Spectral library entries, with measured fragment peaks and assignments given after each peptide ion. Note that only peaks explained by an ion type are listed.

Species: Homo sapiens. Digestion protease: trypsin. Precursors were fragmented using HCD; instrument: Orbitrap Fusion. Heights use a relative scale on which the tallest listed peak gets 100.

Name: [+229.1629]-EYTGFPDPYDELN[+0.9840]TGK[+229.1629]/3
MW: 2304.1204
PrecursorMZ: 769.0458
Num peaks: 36
120.080 38 imm F
136.075 22 imm Y
185.091 6 PD-CO internal
213.086 40 PD internal
215.139 7 EL-CO internal
217.081 7 N[+0.9840]T internal
230.169 57 cleaved tag
233.128 37 PY-CO internal
243.133 5 EL internal
245.076 12 DE internal
261.122 15 PY internal
310.139 4 PDP internal
331.217 7 a1
359.211 22 b1
376.149 58 DPY internal
376.274 42 y1
433.296 67 y2
491.176 4 DPYD internal
494.282 5 a2
505.191 17 PYDE internal
522.274 17 b2
534.343 58 y3
588.228 12 PDPYD internal
623.322 20 b3
631.360 5 y4-H2O
632.342 9 y4-NH3
649.369 100 y4
662.333 5 b4-H2O
680.343 68 b4
762.453 23 y5
799.416 55 a5
827.411 86 b5
873.479 5 y6-H2O
1006.524 11 y7
1021.481 4 b7-H2O
1039.490 77 b7
Chance of being right: 0.99

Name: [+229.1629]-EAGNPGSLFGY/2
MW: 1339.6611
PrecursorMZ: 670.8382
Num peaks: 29
120.080 69 imm F
136.075 14 imm Y
155.081 7 PG internal
177.102 5 FG-CO internal
182.081 15 y1
205.097 7 FG internal
224.102 31 PGS-H2O internal
230.169 15 cleaved tag
233.164 6 LF-CO internal
239.102 13 y2
242.112 9 PGS internal
261.160 3 LF internal
331.218 4 a1
355.198 2 PGSL internal
359.212 8 b1
386.169 3 y3
430.247 7 b2
487.270 14 b3
573.318 14 a4
583.299 2 b4-H2O
601.312 100 b4
698.363 3 b5
755.387 15 b6
814.423 14 a7
824.409 48 b7-H2O
842.419 38 b7
927.507 5 a8
937.488 5 b8-H2O
955.497 8 b8
Chance of being right: 0.99

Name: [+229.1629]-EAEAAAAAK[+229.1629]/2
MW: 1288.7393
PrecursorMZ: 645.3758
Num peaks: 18
230.169 100 cleaved tag
331.217 12 a1
359.211 22 b1
376.274 30 y1
429.302 7 y2-H2O
430.250 6 b2
447.312 9 y2
518.348 11 y3
559.291 15 b3
589.390 9 y4
660.426 9 y5
701.357 14 b5
731.464 7 y6
772.403 15 b6
843.440 9 b7
860.500 7 y7
914.488 6 b8
931.533 8 y8
Chance of being right: 0.99

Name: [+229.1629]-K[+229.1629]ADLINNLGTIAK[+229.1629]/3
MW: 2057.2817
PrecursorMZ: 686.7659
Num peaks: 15
230.169 100 cleaved tag
376.274 69 y1
387.248 81 b3^2+
443.791 22 b4^2+
447.312 51 y2
500.334 17 b5^2+
557.353 42 b6^2+
560.397 25 y3
614.377 42 b7^2+
661.442 11 y4
718.467 36 y5
773.492 14 b3
831.543 7 y6
886.582 8 b4
999.648 6 b5
Chance of being right: 0.99

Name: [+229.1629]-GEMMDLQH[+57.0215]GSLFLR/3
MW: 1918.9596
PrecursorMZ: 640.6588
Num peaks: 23
120.080 39 imm F
158.092 15 y1-NH3
175.118 62 y1
230.169 100 cleaved tag
416.234 21 b2
443.746 16 y7^2+
499.265 16 y8-NH3^2+
507.776 30 y8^2+
547.272 18 b3
564.316 20 y9^2+
614.783 11 b8^2+
643.292 9 b9^2+
678.313 15 b4
686.810 24 b10^2+
692.407 17 y6
743.357 11 b11^2+
793.338 68 b5
886.484 15 y7
997.512 11 y8-NH3
1014.536 12 y8
1127.619 10 y9
1242.659 9 y10
1373.691 10 y11
Chance of being right: 0.90

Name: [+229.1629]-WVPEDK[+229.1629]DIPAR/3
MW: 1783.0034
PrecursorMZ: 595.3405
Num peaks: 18
158.092 9 y1-NH3
175.118 58 y1
230.169 100 cleaved tag
326.180 23 y3-NH3
343.209 22 y3
388.257 20 a1
416.248 59 b1
456.292 78 y4
464.790 23 y6^2+
487.320 11 a2
515.316 45 b2
635.355 36 y9^2+
664.866 67 b7^2+
684.890 8 y10^2+
685.390 13 y10^2+ isotope
721.407 11 b8^2+
856.435 12 b5
1269.705 21 y9
Chance of being right: 0.99